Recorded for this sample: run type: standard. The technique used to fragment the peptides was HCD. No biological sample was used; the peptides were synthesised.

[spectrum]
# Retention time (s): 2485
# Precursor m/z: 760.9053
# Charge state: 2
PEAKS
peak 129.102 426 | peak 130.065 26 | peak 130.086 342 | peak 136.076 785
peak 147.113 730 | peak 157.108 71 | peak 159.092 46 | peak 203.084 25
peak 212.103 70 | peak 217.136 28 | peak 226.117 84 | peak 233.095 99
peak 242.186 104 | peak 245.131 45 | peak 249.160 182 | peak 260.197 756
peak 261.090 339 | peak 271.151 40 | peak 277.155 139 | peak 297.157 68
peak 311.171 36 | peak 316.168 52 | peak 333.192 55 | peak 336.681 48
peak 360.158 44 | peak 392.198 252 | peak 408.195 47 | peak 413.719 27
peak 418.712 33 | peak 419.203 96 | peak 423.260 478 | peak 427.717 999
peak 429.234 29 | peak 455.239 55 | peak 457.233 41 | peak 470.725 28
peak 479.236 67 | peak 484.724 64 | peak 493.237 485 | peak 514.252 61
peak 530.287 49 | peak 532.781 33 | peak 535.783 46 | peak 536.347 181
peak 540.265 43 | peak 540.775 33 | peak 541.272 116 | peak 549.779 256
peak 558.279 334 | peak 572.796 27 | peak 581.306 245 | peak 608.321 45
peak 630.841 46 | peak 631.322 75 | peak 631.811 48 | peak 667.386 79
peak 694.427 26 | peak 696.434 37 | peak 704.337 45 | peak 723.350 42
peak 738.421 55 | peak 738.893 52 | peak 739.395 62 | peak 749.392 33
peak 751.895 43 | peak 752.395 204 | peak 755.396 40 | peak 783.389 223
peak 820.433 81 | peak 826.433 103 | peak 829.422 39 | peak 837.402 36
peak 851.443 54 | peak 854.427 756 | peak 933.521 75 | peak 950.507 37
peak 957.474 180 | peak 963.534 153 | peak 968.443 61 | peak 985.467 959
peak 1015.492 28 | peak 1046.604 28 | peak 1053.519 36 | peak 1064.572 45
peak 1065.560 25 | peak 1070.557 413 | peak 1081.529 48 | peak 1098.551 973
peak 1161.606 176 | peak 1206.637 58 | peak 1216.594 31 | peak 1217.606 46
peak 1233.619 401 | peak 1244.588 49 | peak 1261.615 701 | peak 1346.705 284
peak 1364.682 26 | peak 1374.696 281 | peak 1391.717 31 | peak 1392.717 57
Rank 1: RNWTPQAMLYLK (near certain)
PTMs: none | Theoretical neutral mass: 1519.7970 Da | Precursor mass error: -0.6 ppm | Intensity explained: 83% | Bond coverage: 9 of 11 | Residues whose order the peaks leave open: R1-N2, P5-Q6
What each peak is: 129.102: y1-H2O, 130.086: y1-NH3, 136.076: immonium Y, 147.113: y1, 159.092: immonium W, 203.084: int AM, 217.136: int ML-CO, 226.117: int PQ, 242.186: y2-H2O, 245.131: int ML, 249.160: int LY-CO, 260.197: y2, 271.151: b2, 277.155: int LY, 297.157: int PQA, 316.168: int AML, 392.198: b6++, 408.195: int MLY, 418.712: b7-H2O++, 419.203: b7-NH3++, 423.260: y3, 427.717: b7++, 429.234: a3, 457.233: b3, 484.724: b8-NH3++, 493.237: b8++, 530.287: a4, 536.347: y4, 540.265: b4-H2O, 540.775: b9-H2O++, 549.779: b9++, 558.279: b4, 667.386: y5, 738.421: y6, 751.895: precursor-H2O++, 752.395: precursor-NH3++, 755.396: a6, 783.389: b6, 826.433: a7, 837.402: b7-NH3, 854.427: b7, 957.474: a8, 963.534: y8, 968.443: b8-NH3, 985.467: b8, 1064.572: y9, 1070.557: a9, 1081.529: b9-NH3, 1098.551: b9, 1233.619: a10, 1244.588: b10-NH3, 1261.615: b10, 1346.705: a11, 1374.696: b11
Another precursor seems to contribute: MEVPNVKDFQWK (2+, m/z 760.88): 261.090: b2, 333.192: y2, 360.158: b3, 608.321: y4, 723.350: y5, 851.443: y6, 950.507: y7, 1161.606: y9